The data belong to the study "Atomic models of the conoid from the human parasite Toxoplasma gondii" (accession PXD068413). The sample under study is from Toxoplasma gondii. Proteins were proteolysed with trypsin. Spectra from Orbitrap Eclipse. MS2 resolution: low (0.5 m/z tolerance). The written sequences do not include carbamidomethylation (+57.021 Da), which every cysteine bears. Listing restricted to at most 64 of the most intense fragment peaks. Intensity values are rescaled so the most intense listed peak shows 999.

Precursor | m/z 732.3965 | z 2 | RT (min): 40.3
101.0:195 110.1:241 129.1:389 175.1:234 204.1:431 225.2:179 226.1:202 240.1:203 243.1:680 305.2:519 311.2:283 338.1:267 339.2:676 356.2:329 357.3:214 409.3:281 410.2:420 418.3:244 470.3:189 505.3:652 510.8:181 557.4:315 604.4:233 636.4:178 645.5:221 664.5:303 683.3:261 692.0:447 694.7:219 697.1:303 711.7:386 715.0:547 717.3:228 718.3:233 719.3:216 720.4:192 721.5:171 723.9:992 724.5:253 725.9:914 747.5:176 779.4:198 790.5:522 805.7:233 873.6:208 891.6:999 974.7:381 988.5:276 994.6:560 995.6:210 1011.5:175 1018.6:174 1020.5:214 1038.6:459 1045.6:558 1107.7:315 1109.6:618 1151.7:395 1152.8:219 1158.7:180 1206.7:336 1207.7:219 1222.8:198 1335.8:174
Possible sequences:
* KEVLSQDGVVFSR	0.99
Calculated mass: 1462.7780 Da | Precursor error: +0.3 ppm | Share of listed intensity explained: 26% | Precursor neutral mass: 1462.778 Da | Residues whose order the peaks leave open: G8-V10, F11-S12
Matched peaks: 101.0 a1, 175.1 y1, 240.1 b2-H2O, 339.2 b3-H2O, 409.3 y3, 470.3 b4, 557.4 b5, 645.5 b12++, 664.5 y6, 723.9 p-H2O++, 779.4 y7, 994.6 y9, 995.6 y9 isotope, 1107.7 y10, 1206.7 y11, 1207.7 y11 isotope, 1335.8 y12